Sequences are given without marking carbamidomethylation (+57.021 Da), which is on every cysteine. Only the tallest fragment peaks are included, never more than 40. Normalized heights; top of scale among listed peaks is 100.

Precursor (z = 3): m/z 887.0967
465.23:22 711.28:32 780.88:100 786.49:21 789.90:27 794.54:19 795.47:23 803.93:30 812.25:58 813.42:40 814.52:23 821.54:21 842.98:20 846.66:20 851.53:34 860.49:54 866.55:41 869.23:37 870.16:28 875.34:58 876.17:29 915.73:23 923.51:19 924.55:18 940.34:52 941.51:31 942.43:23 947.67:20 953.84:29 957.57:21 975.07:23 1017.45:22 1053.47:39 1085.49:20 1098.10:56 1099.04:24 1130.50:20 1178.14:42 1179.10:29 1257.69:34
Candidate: TTANFDKPEGLFDGLLQTM(ox)VCGTK, high
PTMs: oxidation on M19 | Chemical formula: C115H183N29O39S2 | Monoisotopic mass: 2658.2669 Da | Precursor mass error: +0.5 ppm | Observed mass: 2658.268 Da | Order not shown by the fragments: T1-P8, E9-L15, M19-V20, G22-K24
Peaks accounted for: 465.23 (y4); 711.28 (y6); 812.25 (y7); 940.34 (y8); 1053.47 (y9); 875.34 (b8); 803.93 (b15^2); 860.49 (b16^2); 975.07 (b18^2); 1098.10 (b20^2); 1178.14 (b21^2); 851.53 (b16-H2O^2); 876.17 (b8+i)

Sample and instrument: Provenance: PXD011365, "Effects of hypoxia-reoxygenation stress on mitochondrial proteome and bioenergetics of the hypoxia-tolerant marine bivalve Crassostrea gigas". Sample source (organism): Magallana gigas. The sample: material: gill mitochondria; extract: phosphoprotein-enriched mitochondrial proteins. The proteins underwent trypsin digestion. Fragmentation = CID. Fragment masses are of low resolution, good to about 0.5 m/z.